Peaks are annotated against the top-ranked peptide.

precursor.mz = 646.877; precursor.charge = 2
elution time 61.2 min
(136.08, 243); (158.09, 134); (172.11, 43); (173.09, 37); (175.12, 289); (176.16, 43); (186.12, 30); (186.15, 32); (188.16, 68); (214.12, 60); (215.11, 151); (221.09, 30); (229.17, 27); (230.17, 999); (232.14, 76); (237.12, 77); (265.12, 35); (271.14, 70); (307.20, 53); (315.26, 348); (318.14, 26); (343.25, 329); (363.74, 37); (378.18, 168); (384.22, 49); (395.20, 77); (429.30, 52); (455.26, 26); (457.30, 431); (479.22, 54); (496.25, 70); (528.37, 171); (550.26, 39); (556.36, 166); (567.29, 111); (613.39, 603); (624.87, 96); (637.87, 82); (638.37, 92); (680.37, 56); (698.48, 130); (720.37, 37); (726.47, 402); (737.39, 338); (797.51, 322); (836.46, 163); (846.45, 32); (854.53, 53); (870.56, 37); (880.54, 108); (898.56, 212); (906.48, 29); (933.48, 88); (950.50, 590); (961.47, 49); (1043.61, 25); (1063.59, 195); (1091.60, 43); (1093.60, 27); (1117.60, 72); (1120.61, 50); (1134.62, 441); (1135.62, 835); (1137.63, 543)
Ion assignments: 175.12: y1, 232.14: y2, 395.20: y3, 496.25: y4, 567.29: y5, 680.37: y6, 737.39: y7, 836.46: y8, 950.50: y9, 343.25: b1, 457.30: b2, 556.36: b3, 613.39: b4, 726.47: b5, 797.51: b6, 898.56: b7, 158.09: y1-NH3, 215.11: y2-NH3, 378.18: y3-NH3, 479.22: y4-NH3, 550.26: y5-NH3, 720.37: y7-NH3, 933.48: y9-NH3, 880.54: b7-H2O, 1043.61: b8-H2O, 315.26: a1, 429.30: a2, 528.37: a3, 698.48: a5, 870.56: a7, 637.87: p-H2O^2+, 638.37: p-NH3^2+, 173.09: internal-AT, 186.12: internal-NV-CO, 214.12: internal-NV, 221.09: internal-YG, 237.12: internal-TY-CO, 265.12: internal-TY, 271.14: internal-NVG, 384.22: internal-NVGI, 136.08: immonium Y, 230.17: intact tag
Leading candidate: [+229.1629]-INVGIATYGR 99%
PTMs: a TMT 6/10/11-plex tag on the N-terminus
Formula: C55[13C]4H98N15[15N]O16
Calculated mass: 1291.7451 Da
Intensity explained: 73%
Cleavages seen: 9 of 9
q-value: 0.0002
Protein's organism: Drosophila melanogaster
Observed mass: 1291.739 Da

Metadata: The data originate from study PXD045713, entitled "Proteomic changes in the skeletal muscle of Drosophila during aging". Organism: Drosophila melanogaster. Recorded for this sample: run type: fraction series; strain: w1118; material: thorax (skeletal muscle), male; mixed conditions: age 1 week and 8 weeks; fraction: 5. Proteins were proteolysed with trypsin. Instrument: Orbitrap Fusion (fragmentation by HCD).